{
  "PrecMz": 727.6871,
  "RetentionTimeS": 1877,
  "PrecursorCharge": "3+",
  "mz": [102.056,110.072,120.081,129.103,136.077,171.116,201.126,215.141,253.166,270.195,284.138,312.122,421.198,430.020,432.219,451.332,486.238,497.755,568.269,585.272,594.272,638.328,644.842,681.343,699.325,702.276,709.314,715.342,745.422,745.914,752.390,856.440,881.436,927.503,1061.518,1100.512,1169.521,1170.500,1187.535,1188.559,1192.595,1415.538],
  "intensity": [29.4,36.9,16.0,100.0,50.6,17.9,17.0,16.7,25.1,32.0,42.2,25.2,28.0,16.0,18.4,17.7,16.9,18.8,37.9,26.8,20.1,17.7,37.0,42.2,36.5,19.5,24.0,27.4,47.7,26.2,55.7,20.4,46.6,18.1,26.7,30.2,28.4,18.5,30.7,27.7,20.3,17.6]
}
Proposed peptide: LRPPGGYDDESLEAIFHHQ (prob. 99%)
Modifications: none
Elemental formula: C97H141N27O31
Calculated monoisotopic mass: 2180.0287 Da
Mass error: +4.9 ppm
Bonds covered: 10 of 18
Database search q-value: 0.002
Protein match: Hyperosmotically inducible protein (SAMN02745219_02319, A0A1M6IH66)
Measured neutral mass: 2180.039 Da
Termini: one end was not made by the enzyme
Order not shown by the fragments: L1-R2, P3-D8, A14-I15, H18-Q19
Labelled peaks:
102.056	imm(E)
110.072	imm(H)
120.081	imm(F)
136.077	imm(Y)
201.126	internal-SL
253.166	b2-NH3
270.195	b2
284.138	y2
421.198	y3
432.219	y7-H2O(2+)
486.238	b9(2+)
568.269	y4
585.272	b11-H2O(2+)
594.272	b11(2+)
715.342	b13(2+)
752.390	y6
856.440	b8
881.436	y7
1100.512	b10
1187.535	b11
1192.595	y10-H2O

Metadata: In terms of species, the sample is from Desulfofundulus sp. TPOSR. Recorded for this sample: strain: TPOSR (DSM 110707); genome: GCF_011393055.1; material: cells; treatment: methanol (20 mM) as electron donor; time: mid-exponential phase. Digested with trypsin. Instrument: Orbitrap Exploris 480; fragmentation: HCD.